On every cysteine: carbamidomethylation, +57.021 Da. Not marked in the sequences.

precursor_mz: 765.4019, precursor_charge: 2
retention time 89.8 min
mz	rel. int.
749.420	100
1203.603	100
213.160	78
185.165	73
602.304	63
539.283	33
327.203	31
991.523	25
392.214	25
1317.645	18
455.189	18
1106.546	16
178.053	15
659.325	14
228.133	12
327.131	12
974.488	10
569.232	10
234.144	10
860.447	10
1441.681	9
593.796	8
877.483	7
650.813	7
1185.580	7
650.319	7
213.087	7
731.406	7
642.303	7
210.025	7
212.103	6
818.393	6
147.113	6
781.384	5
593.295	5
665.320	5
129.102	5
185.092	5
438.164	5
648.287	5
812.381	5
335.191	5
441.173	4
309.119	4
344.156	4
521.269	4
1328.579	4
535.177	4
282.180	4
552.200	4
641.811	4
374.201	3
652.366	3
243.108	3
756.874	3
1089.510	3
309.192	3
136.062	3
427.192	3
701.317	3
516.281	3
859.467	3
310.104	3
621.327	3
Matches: {"VLNPDNQPIFGTSK": "99%"}
Modified residues: none
Calculated mass: 1528.7886 Da
Intensity explained: 86%
Neutral mass: 1528.789 Da
Fragment ions:
147.11,y1
234.14,y2
335.19,y3
392.21,y4
652.37,y6
749.42,y7
877.48,y8
1106.55,y10
1203.60,y11
602.30,y11²⁺
1317.65,y12
659.33,y12²⁺
213.16,b2
327.20,b3
539.28,b5
781.38,b7
991.52,b9
129.10,y1-H2O
374.20,y4-H2O
731.41,y7-H2O
859.47,y8-H2O
860.45,y8-NH3
1185.58,y11-H2O
593.30,y11-H2O²⁺
593.80,y11-NH3²⁺
650.32,y12-H2O²⁺
650.81,y12-NH3²⁺
309.19,b3-H2O
521.27,b5-H2O
974.49,b9-NH3
185.17,a2
185.09,int. PD-CO
212.10,int. NP
213.09,int. PD
228.13,int. LN
243.11,int. NQ
327.13,int. NPD
441.17,int. NPDN
455.19,int. PDNQ
516.28,int. PIFGT

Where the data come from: Sample source (organism): Staphylococcus aureus. Conditions of this sample: material: cytoplasmic proteins; method: label-free nanoLC-MS/MS. For digestion, trypsin was used.